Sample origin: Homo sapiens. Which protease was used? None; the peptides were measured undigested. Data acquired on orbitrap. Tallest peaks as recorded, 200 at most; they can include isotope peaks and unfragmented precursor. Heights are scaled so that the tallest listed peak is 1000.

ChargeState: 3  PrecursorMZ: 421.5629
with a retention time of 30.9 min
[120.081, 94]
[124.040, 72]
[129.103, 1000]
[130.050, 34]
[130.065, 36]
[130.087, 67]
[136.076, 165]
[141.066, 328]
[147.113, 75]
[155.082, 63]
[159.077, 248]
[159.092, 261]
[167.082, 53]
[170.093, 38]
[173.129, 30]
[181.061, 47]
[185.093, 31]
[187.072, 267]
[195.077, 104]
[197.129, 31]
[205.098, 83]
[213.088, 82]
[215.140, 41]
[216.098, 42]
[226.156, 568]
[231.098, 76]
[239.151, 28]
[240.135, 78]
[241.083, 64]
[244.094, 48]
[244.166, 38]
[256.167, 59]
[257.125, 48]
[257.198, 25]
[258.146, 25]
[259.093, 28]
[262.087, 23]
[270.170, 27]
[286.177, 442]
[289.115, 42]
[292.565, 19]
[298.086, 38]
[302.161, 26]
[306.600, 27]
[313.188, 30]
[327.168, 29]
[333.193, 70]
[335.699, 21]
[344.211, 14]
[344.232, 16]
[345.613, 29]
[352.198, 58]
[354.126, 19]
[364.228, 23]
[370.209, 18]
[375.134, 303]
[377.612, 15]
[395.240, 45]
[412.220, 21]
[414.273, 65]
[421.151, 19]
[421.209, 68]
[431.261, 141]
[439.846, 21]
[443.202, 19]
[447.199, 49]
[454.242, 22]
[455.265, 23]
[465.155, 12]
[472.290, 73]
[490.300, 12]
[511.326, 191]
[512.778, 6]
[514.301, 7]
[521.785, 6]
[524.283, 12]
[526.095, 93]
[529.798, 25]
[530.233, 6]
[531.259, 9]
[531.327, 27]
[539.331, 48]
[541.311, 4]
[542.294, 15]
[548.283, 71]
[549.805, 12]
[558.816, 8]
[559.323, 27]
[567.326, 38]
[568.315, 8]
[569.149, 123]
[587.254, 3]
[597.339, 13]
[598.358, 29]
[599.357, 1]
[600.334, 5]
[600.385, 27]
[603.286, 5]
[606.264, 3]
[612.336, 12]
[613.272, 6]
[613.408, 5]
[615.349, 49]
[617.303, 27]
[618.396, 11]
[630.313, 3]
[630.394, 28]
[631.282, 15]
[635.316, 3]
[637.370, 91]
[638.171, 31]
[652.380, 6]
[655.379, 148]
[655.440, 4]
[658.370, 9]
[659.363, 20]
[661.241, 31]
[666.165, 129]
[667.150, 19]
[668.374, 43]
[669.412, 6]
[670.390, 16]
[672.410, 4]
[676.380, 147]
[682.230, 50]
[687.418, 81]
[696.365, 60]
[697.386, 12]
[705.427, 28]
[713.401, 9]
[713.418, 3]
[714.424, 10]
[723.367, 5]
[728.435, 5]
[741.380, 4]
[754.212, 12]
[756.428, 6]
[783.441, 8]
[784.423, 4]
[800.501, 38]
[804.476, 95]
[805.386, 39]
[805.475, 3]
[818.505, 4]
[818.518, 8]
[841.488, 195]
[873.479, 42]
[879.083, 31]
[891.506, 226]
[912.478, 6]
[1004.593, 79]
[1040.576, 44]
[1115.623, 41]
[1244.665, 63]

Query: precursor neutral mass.
Subtract 1.00728 from the m/z and multiply the result by 3: 1261.667 Da.

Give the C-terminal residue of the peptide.
Tryptophan [W].

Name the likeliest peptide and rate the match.
EELSKKSQKW
Est. probability: 0.99

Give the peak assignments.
{"159.092": "immonium W", "205.098": "y1", "231.098": "a2", "241.083": "b2-H2O", "259.093": "b2", "333.193": "y2", "529.798": "b9(2+)", "531.259": "y4-NH3", "548.283": "y4", "567.326": "y9(2+)", "658.370": "y5-H2O", "676.380": "y5", "697.386": "b6-H2O", "784.423": "b7-H2O", "804.476": "y6", "805.475": "y6+i", "891.506": "y7", "912.478": "b8-H2O", "1004.593": "y8", "1040.576": "b9-H2O", "1115.623": "y9-H2O"}

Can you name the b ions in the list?
b2 and b9.

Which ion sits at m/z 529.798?
The peak at m/z 529.798 comes from b9(2+), that is, the first 9 residues (EELSKKSQK), charge 2+.